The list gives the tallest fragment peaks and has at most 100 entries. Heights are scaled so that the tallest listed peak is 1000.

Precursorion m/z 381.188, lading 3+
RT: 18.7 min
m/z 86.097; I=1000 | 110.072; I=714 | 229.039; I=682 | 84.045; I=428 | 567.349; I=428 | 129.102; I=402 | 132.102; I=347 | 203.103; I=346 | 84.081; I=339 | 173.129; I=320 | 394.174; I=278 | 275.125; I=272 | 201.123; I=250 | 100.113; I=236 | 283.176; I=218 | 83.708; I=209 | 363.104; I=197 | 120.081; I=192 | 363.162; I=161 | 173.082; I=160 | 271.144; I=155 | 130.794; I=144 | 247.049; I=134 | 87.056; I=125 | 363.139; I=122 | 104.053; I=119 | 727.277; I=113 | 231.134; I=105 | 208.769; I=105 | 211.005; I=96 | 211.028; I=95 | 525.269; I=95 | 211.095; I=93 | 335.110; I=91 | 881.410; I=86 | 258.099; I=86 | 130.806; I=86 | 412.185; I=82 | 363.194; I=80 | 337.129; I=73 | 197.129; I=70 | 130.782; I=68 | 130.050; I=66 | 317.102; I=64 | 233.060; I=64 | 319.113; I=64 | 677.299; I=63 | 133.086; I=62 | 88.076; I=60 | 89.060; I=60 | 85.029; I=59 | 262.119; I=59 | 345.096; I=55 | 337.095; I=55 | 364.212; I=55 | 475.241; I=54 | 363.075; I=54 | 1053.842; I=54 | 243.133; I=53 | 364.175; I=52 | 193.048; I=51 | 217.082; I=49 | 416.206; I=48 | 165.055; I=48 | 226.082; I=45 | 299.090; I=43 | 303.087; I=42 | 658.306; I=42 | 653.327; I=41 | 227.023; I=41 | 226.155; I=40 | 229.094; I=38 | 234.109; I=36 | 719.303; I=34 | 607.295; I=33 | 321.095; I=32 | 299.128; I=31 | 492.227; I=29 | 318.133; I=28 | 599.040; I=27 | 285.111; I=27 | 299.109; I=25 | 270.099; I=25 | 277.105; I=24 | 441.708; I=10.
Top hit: HHHLQNNEL (confident)
Modifications: none
Molecular formula: C48H72N18O15
Explained intensity: 31%
Cleavages seen: 6 of 8
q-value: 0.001
Protein: Interferon-related developmental regulator 2 (IFRD2, Q12894)
Position in protein: 380-388
Organism: Homo sapiens
Residues whose order the peaks leave open: none
Peak labels: 132.102 y1+, 275.125 b2+, 412.185 b3+, 525.269 b4+, 653.327 b5+, 881.410 b7+, 243.133 y2-H2O+, 394.174 b3-H2O+, 84.045 E-H2O immonium, 86.097 L/I immonium, 87.056 N immonium, 110.072 H immonium

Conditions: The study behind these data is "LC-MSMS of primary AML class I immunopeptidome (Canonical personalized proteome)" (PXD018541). Organism: Homo sapiens. Recorded for this sample: material: leukemic blasts; clinical group: acute myeloid leukemia; extract: MHC class I peptides. Data were acquired on peptides that had not been treated with a protease. Acquisition instrument: Q Exactive HF.